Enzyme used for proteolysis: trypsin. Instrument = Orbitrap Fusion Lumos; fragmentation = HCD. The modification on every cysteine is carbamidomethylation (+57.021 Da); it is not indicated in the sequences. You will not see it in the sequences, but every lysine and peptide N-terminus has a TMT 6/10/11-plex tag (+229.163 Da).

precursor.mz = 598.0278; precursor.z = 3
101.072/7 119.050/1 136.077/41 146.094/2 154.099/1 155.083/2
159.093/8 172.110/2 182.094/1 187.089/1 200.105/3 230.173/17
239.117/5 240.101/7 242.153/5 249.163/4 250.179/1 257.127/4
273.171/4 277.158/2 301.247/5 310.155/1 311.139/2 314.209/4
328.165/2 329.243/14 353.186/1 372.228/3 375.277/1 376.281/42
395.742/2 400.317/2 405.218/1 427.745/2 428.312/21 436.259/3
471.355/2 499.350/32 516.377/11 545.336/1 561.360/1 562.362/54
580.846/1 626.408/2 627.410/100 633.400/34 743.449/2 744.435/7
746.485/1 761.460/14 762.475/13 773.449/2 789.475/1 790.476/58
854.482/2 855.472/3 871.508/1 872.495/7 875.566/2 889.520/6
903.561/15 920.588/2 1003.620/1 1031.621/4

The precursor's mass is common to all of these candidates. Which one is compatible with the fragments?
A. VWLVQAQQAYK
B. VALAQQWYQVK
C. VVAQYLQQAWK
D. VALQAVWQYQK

C. Tally of matched b and y ions: 2 for A, 2 for B, 12 for C and 2 for D.

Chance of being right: 0.99
Peak annotations:
* 376.281 = y1
* 562.362 = y2
* 633.400 = y3
* 761.460 = y4
* 889.520 = y5
* 329.243 = b1
* 428.312 = b2
* 499.350 = b3
* 627.410 = b4
* 790.476 = b5
* 903.561 = b6
* 1031.621 = b7
* 545.336 = y2-NH3
* 273.171 = y2-NH3²⁺
* 743.449 = y4-H2O
* 744.435 = y4-NH3
* 872.495 = y5-NH3
* 773.449 = b5-NH3
* 301.247 = a1
* 400.317 = a2
* 471.355 = a3
* 762.475 = a5
* 875.566 = a6
* 1003.620 = a7
* 172.110 = internal AQ-CO
* 200.105 = internal AQ
* 242.153 = internal LQ
* 249.163 = internal YL-CO
* 257.127 = internal QQ
* 277.158 = internal YL
* 328.165 = internal QQA
* 405.218 = internal QYL
* 101.072 = immonium Q
* 136.077 = immonium Y
* 159.093 = immonium W
* 230.173 = intact tag